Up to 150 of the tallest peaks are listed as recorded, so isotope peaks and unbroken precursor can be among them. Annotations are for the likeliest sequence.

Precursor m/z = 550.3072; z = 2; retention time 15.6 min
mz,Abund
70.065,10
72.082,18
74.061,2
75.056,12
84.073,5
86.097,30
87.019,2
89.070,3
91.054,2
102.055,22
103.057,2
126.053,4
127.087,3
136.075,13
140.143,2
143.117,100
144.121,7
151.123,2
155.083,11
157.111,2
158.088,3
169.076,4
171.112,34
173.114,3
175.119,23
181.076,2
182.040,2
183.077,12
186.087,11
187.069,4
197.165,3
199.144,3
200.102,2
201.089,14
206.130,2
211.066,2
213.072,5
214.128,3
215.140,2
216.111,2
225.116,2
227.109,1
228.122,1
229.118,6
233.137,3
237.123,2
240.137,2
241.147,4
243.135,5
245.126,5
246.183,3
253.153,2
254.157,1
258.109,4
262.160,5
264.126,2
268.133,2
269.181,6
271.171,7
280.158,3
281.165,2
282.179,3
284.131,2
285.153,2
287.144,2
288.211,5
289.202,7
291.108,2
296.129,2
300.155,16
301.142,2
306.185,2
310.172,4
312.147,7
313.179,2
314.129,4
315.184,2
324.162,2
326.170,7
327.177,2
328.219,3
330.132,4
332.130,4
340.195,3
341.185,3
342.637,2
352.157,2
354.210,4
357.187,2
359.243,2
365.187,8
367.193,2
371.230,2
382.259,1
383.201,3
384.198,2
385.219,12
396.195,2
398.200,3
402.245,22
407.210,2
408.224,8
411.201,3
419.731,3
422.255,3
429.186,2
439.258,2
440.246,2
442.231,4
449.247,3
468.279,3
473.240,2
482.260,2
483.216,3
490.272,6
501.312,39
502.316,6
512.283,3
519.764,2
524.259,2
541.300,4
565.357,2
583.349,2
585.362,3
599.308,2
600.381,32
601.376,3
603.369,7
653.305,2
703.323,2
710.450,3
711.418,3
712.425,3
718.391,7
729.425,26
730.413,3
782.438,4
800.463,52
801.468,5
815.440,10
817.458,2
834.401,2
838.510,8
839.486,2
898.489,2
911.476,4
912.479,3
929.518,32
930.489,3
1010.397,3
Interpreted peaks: [(175.119, "y1"), (402.245, "y3"), (501.312, "y4"), (600.381, "y5"), (729.425, "y6"), (800.463, "y7"), (171.112, "b2"), (300.155, "b3"), (599.308, "b6"), (157.111, "y1-H2O"), (385.219, "y3-NH3"), (583.349, "y5-NH3"), (711.418, "y6-H2O"), (143.117, "a2"), (541.300, "parent-H2O^2"), (183.077, "int EA-H2O"), (199.144, "int VV"), (201.089, "int EA"), (215.140, "int IE-CO"), (229.118, "int EV"), (243.135, "int IE"), (330.132, "int EAE"), (442.231, "int EVVN"), (72.082, "imm V"), (86.097, "imm L/I"), (102.055, "imm E"), (103.057, "imm E 13C"), (144.121, "a2 13C"), (502.316, "y4 13C"), (601.376, "y5 13C"), (801.468, "y7 13C")]
Ranked matches:
#1 GIEAEVVNLR - 99%
PTMs: none
Calculated mass: 1098.6033 Da
Precursor mass error: -3.2 ppm
Matched intensity: 54%
Backbone bonds with an ion: 7 of 9
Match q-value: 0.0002
Protein match: Pyruvate dehydrogenase E1 component subunit beta (LOC412522, A0A7M7RBA3)
Organism: Apis mellifera
Specificity: one end was not made by the enzyme
Order taken from the database: G1-I2, N8-L9

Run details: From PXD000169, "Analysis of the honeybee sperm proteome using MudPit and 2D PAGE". Material from Apis mellifera was analysed. Semen from mature males pooled, sperm pelleted by repeated centrifugation in Hayes solution; trypsin digestion; MudPIT: strong cation exchange then C18 reverse-phase HPLC on Agilent QTOF; 2D PAGE spots on C18 with Agilent ion trap. Recorded for this sample: material: sperm; time: adult male, 2-3 weeks after emergence; method: MudPIT, strong cation exchange then C18, Agilent QTOF. Digestion: trypsin.